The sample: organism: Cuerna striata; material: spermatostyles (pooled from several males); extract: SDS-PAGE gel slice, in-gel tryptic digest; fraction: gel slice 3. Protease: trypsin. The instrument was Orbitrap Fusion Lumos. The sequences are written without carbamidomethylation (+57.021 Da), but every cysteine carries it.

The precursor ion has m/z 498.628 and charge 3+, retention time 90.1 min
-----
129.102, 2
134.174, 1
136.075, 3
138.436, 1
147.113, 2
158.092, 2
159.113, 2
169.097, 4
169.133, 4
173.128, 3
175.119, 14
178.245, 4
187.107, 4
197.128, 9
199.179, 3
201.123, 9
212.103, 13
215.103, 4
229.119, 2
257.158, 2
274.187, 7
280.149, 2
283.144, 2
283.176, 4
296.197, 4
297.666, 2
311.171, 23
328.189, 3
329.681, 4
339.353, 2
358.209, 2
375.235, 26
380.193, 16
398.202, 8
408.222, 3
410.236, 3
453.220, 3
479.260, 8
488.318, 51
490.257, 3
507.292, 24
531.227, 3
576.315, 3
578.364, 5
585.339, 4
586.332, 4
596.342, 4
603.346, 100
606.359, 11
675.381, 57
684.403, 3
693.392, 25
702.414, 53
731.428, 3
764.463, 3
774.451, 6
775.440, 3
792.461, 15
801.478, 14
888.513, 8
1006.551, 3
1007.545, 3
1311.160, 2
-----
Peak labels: 603.346 -> y5, 675.381 -> b7-H2O, 702.414 -> y6, 488.318 -> y4, 375.235 -> y3, 693.392 -> b7, 507.292 -> b5, 311.171 -> internal VPN, 792.461 -> b8, 801.478 -> y7, 175.119 -> y1, 212.103 -> internal PN, 606.359 -> b6, 197.128 -> b2, 201.123 -> internal TV, 888.513 -> y8, 398.202 -> internal PNVS, 274.187 -> y2, 774.451 -> b8-H2O, 578.364 -> a6, 187.107 -> internal VS, 215.103 -> internal VD, 585.339 -> y5-H2O, 169.097 -> internal VS-H2O, 296.197 -> b3, 169.133 -> a2, 596.342 -> internal PNVSVV, 410.236 -> internal VPNV, 775.440 -> b8-NH3, 684.403 -> y6-H2O, 764.463 -> a8, 1006.551 -> b10, 173.128 -> internal TV-CO, 328.189 -> internal VDL, 408.222 -> internal PVPN, 257.158 -> y2-NH3, 158.092 -> y1-NH3, 358.209 -> y3-NH3, 159.113 -> internal VS-CO, 229.119 -> internal DL
Peptide candidates:
1. VPVPNVSVVDLTVR - near certain, 98%
Mods: none | Theoretical neutral mass: 1492.8613 Da | Bond coverage: 11 of 13 | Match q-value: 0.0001